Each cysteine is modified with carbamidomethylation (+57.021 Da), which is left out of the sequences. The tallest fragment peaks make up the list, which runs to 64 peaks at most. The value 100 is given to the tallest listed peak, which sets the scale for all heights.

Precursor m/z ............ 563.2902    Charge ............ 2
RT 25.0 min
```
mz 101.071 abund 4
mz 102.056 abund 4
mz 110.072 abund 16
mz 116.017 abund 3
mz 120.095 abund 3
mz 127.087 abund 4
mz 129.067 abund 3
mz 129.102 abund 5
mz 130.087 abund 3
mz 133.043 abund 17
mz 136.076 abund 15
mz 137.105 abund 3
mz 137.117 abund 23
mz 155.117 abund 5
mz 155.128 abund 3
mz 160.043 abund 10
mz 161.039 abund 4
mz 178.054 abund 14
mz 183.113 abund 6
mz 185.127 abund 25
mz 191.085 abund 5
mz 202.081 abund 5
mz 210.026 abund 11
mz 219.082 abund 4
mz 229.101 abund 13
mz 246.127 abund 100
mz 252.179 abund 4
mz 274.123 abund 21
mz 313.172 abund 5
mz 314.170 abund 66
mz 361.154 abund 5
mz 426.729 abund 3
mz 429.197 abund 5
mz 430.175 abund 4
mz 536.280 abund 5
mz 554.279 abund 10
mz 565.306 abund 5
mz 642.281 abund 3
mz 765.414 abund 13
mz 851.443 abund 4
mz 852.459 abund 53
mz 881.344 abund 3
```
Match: CLSSLK(+8.01)DER(+10.01) (confidence 99%)
Modifications: a heavy SILAC label on K6 and a heavy SILAC label on R9
Elemental formula: C32[13C]12H78N8[15N]6O17S
Mass error: +3.9 ppm
Cleavages seen: 6 of 8
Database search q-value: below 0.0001
Residues whose order the peaks leave open: C1-L2, S4-L5
Fragment matches:
| m/z | ion |
|---|---|
| 102.06 | Imm-E |
| 133.04 | a1 |
| 185.13 | y1 |
| 246.13 | a2 |
| 274.12 | b2 |
| 314.17 | y2 |
| 361.15 | b3 |
| 426.73 | y7(2+) |
| 429.20 | y3 |
| 430.18 | b4-18 |
| 554.28 | precursor-18(2+) |
| 565.31 | y4 |
| 852.46 | y7 |

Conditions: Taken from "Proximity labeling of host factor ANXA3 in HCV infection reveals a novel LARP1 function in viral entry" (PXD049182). Sample details: organism: Homo sapiens; hepatitis C virus; strain: Huh7.5; material: cell lysate streptavidin pull-down; extract: biotinylated proteins, streptavidin enrichment, in-gel trypsin digest. Digested with trypsin. Measured on Q Exactive (HCD).